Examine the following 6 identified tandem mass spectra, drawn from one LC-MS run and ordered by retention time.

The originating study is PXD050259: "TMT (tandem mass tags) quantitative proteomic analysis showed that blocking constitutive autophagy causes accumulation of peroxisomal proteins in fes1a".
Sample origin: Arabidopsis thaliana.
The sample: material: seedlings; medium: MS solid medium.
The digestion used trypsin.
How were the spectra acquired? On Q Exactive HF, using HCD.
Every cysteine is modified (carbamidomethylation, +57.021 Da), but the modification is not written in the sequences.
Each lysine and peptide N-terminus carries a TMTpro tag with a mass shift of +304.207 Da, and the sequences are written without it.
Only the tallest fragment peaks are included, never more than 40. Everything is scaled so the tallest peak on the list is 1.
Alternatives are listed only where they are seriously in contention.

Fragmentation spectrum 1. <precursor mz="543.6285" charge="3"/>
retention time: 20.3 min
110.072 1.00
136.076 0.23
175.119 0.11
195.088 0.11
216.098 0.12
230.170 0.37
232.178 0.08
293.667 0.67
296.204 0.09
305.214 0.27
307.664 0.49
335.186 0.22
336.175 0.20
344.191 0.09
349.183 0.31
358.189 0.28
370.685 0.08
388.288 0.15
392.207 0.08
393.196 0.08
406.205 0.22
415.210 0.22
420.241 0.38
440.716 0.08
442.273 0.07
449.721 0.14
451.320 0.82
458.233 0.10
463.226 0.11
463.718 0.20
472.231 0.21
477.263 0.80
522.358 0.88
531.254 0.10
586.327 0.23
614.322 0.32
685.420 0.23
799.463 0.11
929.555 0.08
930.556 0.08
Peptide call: DGHTNNYAK via the M+1 peak
Probability: 0.99
Stretches of unproven order: none
Peak annotations:
451.320  y1
522.358  y2
685.420  y3
799.463  y4
420.241  b1
477.263  b2
614.322  b3
307.664  b3++
358.189  b4++
415.210  b5++
472.231  b6++
349.183  b4-H2O++
406.205  b5-H2O++
463.226  b6-H2O++
463.718  b6-NH3++
586.327  a3
195.088  int GH
216.098  int TN
110.072  imm(H)
136.076  imm(Y)
305.214  intact tag

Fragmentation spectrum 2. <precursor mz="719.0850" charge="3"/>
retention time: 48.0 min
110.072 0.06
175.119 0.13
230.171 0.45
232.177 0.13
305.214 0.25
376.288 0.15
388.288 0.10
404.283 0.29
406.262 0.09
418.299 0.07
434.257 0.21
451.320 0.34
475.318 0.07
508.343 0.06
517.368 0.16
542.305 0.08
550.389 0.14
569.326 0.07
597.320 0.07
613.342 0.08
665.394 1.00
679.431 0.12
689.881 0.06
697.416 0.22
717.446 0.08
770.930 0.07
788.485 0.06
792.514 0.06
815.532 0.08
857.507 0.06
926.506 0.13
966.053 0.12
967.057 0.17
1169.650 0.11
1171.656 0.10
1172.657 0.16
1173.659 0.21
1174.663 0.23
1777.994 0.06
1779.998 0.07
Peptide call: EYGKM[Oxidation]EIEVK via the M+1 peak
Probability: 0.99
Stretches of unproven order: G3-E6
Peak annotations:
451.320  y1
550.389  y2
679.431  y3
792.514  y4
434.257  b1
597.320  b2
406.262  a1
569.326  a2
697.416  p-CH4SO+++
305.214  intact tag

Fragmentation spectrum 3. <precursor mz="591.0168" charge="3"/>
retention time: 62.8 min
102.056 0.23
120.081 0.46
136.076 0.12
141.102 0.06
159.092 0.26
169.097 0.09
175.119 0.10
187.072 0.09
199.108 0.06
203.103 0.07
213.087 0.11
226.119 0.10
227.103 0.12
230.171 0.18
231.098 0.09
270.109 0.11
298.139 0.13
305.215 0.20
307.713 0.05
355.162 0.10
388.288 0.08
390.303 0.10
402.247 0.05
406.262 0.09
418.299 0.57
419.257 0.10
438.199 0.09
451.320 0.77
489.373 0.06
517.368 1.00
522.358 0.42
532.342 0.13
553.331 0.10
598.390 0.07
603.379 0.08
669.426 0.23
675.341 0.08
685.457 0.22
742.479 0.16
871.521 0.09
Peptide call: LVPAGETEFAK via the M+1 peak
Probability: 0.99
Stretches of unproven order: P3-A4, T7-E8
Peak annotations:
451.320  y1
522.358  y2
669.426  y3
418.299  b1
517.368  b2
685.457  b4
742.479  b5
871.521  b6
390.303  a1
489.373  a2
141.102  int PA-CO
169.097  int PA
187.072  int GE
203.103  int ET-CO
213.087  int ET-H2O
226.119  int PAG
231.098  int ET
355.162  int PAGE
102.056  imm(E)
120.081  imm(F)
305.215  intact tag

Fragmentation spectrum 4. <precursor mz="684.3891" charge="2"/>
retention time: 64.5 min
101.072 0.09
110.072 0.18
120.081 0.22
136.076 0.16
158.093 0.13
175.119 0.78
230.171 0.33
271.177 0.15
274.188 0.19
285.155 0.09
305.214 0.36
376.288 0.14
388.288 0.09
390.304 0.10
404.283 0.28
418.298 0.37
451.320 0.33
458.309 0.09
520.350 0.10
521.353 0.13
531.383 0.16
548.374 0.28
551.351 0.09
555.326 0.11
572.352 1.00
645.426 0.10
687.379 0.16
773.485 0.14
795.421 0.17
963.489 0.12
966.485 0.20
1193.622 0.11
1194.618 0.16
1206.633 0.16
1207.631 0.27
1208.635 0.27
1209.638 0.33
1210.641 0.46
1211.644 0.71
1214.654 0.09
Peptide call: VFEDNGLIR via the M+1 peak
Probability: 0.99
Stretches of unproven order: none
Peak annotations:
175.119  y1
458.309  y4
572.352  y5
687.379  y6
963.489  y8
404.283  b1
551.351  b2
795.421  b4
966.485  b6
158.093  y1-NH3
271.177  y2-NH3
555.326  y5-NH3
376.288  a1
285.155  int NGL
120.081  imm(F)
305.214  intact tag

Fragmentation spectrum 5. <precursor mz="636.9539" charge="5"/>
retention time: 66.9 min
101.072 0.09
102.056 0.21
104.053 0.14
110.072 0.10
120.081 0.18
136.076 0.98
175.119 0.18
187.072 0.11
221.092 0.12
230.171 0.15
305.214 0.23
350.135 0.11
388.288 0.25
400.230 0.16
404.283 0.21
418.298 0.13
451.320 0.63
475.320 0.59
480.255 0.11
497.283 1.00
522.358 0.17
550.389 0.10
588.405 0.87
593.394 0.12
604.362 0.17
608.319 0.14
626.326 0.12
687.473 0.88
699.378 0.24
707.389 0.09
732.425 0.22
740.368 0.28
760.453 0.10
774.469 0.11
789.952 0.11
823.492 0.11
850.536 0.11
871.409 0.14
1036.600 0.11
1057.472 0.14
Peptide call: GLEQLKADDLTGINDEEHAAK via the M+1 peak
Probability: 0.85
Stretches of unproven order: G1-L2, L5-D9, L10-H18
Peak annotations:
451.320  y1
522.358  y2
593.394  y3
475.320  b2
604.362  b3
732.425  b4
789.952  b9++
101.072  imm(Q)
102.056  imm(E)
110.072  imm(H)
305.214  intact tag

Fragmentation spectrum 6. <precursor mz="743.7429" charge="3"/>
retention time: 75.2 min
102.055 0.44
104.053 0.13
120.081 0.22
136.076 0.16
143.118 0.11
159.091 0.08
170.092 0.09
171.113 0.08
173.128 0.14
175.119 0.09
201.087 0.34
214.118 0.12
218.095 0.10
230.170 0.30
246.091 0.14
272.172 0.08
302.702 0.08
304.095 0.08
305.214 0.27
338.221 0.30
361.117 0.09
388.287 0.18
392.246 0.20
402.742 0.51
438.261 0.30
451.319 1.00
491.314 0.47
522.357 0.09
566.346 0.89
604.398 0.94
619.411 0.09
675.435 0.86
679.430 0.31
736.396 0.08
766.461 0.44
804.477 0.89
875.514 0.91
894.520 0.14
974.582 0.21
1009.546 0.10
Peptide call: SVLAEAVNMDGASLDK via the M+1 peak
Probability: 0.98
Stretches of unproven order: N8-M9, G11-A12
Peak annotations:
451.319  y1
566.346  y2
679.430  y3
766.461  y4
894.520  y6
1009.546  y7
392.246  b1
491.314  b2
604.398  b3
675.435  b4
804.477  b5
875.514  b6
974.582  b7
143.118  int AV-CO
171.113  int AV
201.087  int AE
214.118  int VN
218.095  int NM-CO
246.091  int NM
304.095  int MDG
361.117  int NMD
102.055  imm(E)
104.053  imm(M)
305.214  intact tag